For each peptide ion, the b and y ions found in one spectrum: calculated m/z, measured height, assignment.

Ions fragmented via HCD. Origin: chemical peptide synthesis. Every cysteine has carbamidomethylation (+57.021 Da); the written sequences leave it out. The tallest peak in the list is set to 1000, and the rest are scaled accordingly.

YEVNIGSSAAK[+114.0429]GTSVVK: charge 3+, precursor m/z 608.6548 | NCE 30
[
147.113|230 (y1)
173.128|10 (y3 2+)
246.181|180 (y2)
293.113|1000 (b2)
345.250|30 (y3)
392.182|80 (b3)
416.748|70 (y7 2+)
432.282|70 (y4)
452.267|100 (y8 2+)
487.785|60 (y9 2+)
506.225|90 (b4)
531.301|60 (y10 2+)
533.329|60 (y5)
574.817|60 (y11 2+)
590.351|600 (y6)
603.328|250 (y12 2+)
619.309|60 (b5)
659.870|180 (y13 2+)
716.891|120 (y14 2+)
766.426|160 (y15 2+)
830.947|30 (y16 2+)
832.489|220 (y7)
903.526|230 (y8)
974.563|120 (y9)
992.468|10 (b10)
1061.595|100 (y10)
1148.627|100 (y11)
1205.648|260 (y12)
1318.733|30 (y13)
]

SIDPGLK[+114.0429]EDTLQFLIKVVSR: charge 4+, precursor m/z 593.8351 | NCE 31
[
175.119|30 (y1)
201.123|330 (b2)
262.151|30 (y2)
294.695|40 (y5 2+)
316.150|150 (b3)
351.237|30 (y6 2+)
361.219|90 (y3)
407.779|50 (y7 2+)
460.288|200 (y4)
470.225|10 (b5)
481.313|110 (y8 2+)
545.343|100 (y9 2+)
583.309|30 (b6)
588.383|300 (y5)
597.344|90 (y14 3+)
601.885|70 (y10 2+)
635.039|50 (y15 3+)
652.408|110 (y11 2+)
654.046|60 (y16 3+)
686.397|1000 (y17 3+)
701.467|310 (y6)
709.922|140 (y12 2+)
724.739|220 (y18 3+)
774.443|270 (y13 2+)
814.551|180 (y7)
895.512|210 (y14 2+)
952.054|30 (y15 2+)
961.619|180 (y8)
980.565|90 (y16 2+)
1089.678|80 (y9)
]

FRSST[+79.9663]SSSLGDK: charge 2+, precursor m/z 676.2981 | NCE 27
[
147.113|550 (y1)
262.140|270 (y2)
304.177|200 (b2)
319.161|670 (y3)
391.209|60 (b3)
432.245|220 (y4)
478.241|70 (b4)
519.277|190 (y5)
606.309|220 (y6)
659.255|350 (b5)
693.341|1000 (y7)
833.319|90 (b7)
920.351|70 (b8)
1033.435|190 (b9)
1048.419|240 (y10)
1090.456|190 (b10)
1205.483|450 (b11)
]

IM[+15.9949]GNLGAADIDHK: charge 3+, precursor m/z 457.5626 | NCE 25
[
147.113|70 (y1)
256.645|100 (y4 2+)
261.127|130 (b2)
284.172|440 (y2)
314.158|170 (y5 2+)
349.677|580 (y6 2+)
385.196|270 (y7 2+)
399.199|220 (y3)
413.706|190 (y8 2+)
432.191|800 (b4)
470.248|100 (y9 2+)
512.283|380 (y4)
527.270|60 (y10 2+)
545.275|200 (b5)
555.781|560 (y11 2+)
602.297|490 (b6)
627.310|960 (y5)
629.298|760 (y12 2+)
673.334|300 (b7)
698.347|1000 (y6)
769.384|480 (y7)
826.405|500 (y8)
859.398|80 (b9)
939.489|80 (y9)
]

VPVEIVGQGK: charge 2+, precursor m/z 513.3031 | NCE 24
[
197.128|143 (b2)
296.197|48 (b3)
389.214|48 (y4)
425.239|48 (b4)
463.769|1000 (y9 2+)
488.283|71 (y5)
538.324|48 (b5)
601.367|71 (y6)
730.409|167 (y7)
829.478|190 (y8)
926.531|71 (y9)
]

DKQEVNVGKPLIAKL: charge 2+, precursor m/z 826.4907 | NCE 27
[
244.129|300 (b2)
260.197|560 (y2)
331.234|540 (y3)
372.188|350 (b3)
444.318|170 (y4)
501.230|320 (b4)
557.402|30 (y5)
600.299|470 (b5)
604.835|40 (b11 2+)
654.455|690 (y6)
661.377|60 (b12 2+)
696.896|180 (b13 2+)
704.930|360 (y13 2+)
714.342|160 (b6)
760.943|1000 (b14 2+)
768.977|330 (y14 2+)
782.550|80 (y7)
813.410|420 (b7)
839.571|640 (y8)
870.432|80 (b8)
938.640|230 (y9)
998.527|280 (b9)
1052.683|650 (y10)
1151.751|310 (y11)
1208.663|100 (b11)
1280.794|260 (y12)
1321.747|230 (b12)
1392.785|120 (b13)
1408.852|70 (y13)
]